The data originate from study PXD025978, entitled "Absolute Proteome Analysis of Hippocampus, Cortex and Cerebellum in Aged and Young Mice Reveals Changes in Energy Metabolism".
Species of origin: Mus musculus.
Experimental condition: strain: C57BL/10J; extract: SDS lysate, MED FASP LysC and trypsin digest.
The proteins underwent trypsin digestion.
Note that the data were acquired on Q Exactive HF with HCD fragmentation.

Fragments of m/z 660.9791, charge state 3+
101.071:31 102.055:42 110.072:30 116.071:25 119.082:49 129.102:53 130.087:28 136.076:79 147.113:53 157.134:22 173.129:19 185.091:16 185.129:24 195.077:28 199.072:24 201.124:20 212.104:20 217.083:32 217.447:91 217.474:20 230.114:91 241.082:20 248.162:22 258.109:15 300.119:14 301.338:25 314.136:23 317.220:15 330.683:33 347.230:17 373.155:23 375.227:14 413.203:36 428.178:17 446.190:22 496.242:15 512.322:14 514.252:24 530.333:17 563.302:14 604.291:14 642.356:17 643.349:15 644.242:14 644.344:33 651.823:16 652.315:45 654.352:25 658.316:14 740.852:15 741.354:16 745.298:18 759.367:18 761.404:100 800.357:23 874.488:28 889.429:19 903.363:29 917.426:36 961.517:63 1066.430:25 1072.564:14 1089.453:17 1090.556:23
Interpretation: TQSESETQESLTPSEVTK (prob. 99%)
PTMs: none
Elemental formula: C80H133N21O37
Precursor mass error: -0.8 ppm
Cleavages seen: 11 of 17
From protein: Ankyrin-2 (Ank2, Q8C8R3)
Residues: 2322-2339
Measured neutral mass: 1979.915 Da
Order taken from the database: T1-Q2, S3-E4, S5-Q8, S14-E15
Explained peaks:
101.071 31 immonium Q
102.055 42 immonium E
110.072 30 unknown
116.071 25 y2-NH3++
119.082 49 unknown
129.102 53 y1-H2O
130.087 28 y1-NH3
136.076 79 unknown
147.113 53 y1
157.134 22 unknown
173.129 19 unknown
185.091 16 unknown
185.129 24 unknown
195.077 28 unknown
199.072 24 unknown
201.124 20 unknown
212.104 20 b2-H2O
217.083 32 unknown
217.447 91 unknown
217.474 20 unknown
230.114 91 b2
241.082 20 unknown
248.162 22 y2
258.109 15 unknown
300.119 14 b3-NH3
301.338 25 unknown
314.136 23 int PSE
317.220 15 unknown
330.683 33 y6++
347.230 17 y3
373.155 23 unknown
375.227 14 unknown
413.203 36 int PSEV
428.178 17 b4-H2O
446.190 22 b4
496.242 15 unknown
512.322 14 unknown
514.252 24 int PSEVT
530.333 17 unknown
563.302 14 y5
604.291 14 unknown
642.356 17 y6-H2O
643.349 15 unknown
644.242 14 b6-H2O
644.344 33 unknown
651.823 16 y12-NH3++
652.315 45 unknown
654.352 25 unknown
658.316 14 unknown
740.852 15 unknown
741.354 16 unknown
745.298 18 b7-H2O
759.367 18 y14-H2O++
761.404 100 y7
800.357 23 unknown
874.488 28 y8
889.429 19 unknown
903.363 29 unknown
917.426 36 unknown
961.517 63 y9
1066.430 25 unknown
1072.564 14 y10-H2O
1089.453 17 unknown
1090.556 23 y10